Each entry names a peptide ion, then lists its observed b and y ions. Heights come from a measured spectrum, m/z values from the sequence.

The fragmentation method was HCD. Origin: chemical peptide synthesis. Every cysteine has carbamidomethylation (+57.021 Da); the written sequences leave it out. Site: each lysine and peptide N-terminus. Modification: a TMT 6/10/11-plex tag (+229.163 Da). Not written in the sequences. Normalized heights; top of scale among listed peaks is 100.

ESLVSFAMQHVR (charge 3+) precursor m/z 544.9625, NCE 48
```text
175.119: I = 41 y1
274.187: I = 11 y2
359.213: I = 28 b1
411.246: I = 13 y3
446.245: I = 100 b2
539.305: I = 12 y4
559.329: I = 77 b3
658.397: I = 28 b4
670.345: I = 20 y5
741.382: I = 18 y6
745.429: I = 20 b5
888.451: I = 6 y7
975.483: I = 10 y8
```

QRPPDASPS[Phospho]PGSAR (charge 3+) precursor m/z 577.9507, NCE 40
```text
175.119: I = 52 y1
246.156: I = 7 y2
257.669: I = 7 b2^2
333.188: I = 3 y3
354.721: I = 2 b4^2
358.229: I = 7 b1
390.210: I = 3 y4
412.235: I = 100 b5^2
447.753: I = 11 b6^2
487.262: I = 74 y5
491.269: I = 26 b7^2
514.330: I = 7 b2
539.796: I = 3 b8^2
981.531: I = 4 b7
```

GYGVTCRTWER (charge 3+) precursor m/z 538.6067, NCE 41
```text
175.119: I = 88 y1
287.192: I = 12 b1
304.162: I = 9 y2
374.198: I = 3 y5^2
450.255: I = 23 b2
454.214: I = 4 y6^2
490.241: I = 18 y3
504.738: I = 2 y7^2
507.276: I = 100 b3
512.266: I = 10 b7^2
554.272: I = 3 y8^2
562.790: I = 6 b8^2
582.783: I = 5 y9^2
591.289: I = 33 y4
606.345: I = 42 b4
655.829: I = 9 b9^2
664.314: I = 6 y10^2
707.393: I = 14 b5
720.351: I = 19 b10^2
867.423: I = 5 b6
907.420: I = 1 y6
1008.468: I = 4 y7
1107.536: I = 3 y8
```

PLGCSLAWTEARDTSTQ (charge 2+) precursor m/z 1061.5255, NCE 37
```text
248.124: I = 23 y2
440.307: I = 81 b2
497.328: I = 40 b3
657.359: I = 41 b4
707.332: I = 20 y6
744.391: I = 56 b5
778.369: I = 86 y7
786.414: I = 24 b12^2
843.927: I = 32 b13^2
857.475: I = 86 b6
907.412: I = 16 y8
928.512: I = 100 b7
1114.592: I = 23 b8
1194.539: I = 26 y10
1265.576: I = 35 y11
1344.682: I = 25 b10
1465.692: I = 15 y13
```

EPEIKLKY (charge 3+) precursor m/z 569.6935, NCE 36
```text
182.081: I = 1 y1
359.213: I = 44 b1
456.266: I = 1 b2
505.344: I = 5 y4^2
528.329: I = 8 b5^2
539.339: I = 12 y2
561.886: I = 18 y5^2
584.871: I = 7 b6^2
585.308: I = 12 b3
626.407: I = 4 y6^2
652.423: I = 13 y3
674.934: I = 100 y7^2
698.392: I = 6 b4
1009.681: I = 4 y4
1122.765: I = 1 y5
```

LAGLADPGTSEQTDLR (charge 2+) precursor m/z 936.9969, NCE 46
```text
175.119: I = 51 y1
288.203: I = 100 y2
343.254: I = 46 b1
403.230: I = 3 y3
414.291: I = 27 b2
471.313: I = 39 b3
504.278: I = 1 y4
584.397: I = 16 b4
632.336: I = 4 y5
655.434: I = 7 b5
770.461: I = 19 b6
848.411: I = 1 y7
1103.533: I = 10 y10
```

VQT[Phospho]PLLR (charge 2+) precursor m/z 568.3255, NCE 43
```text
175.119: I = 100 y1
288.203: I = 12 y2
329.239: I = 45 b1
401.287: I = 2 y3
457.297: I = 33 b2
498.340: I = 79 y4
```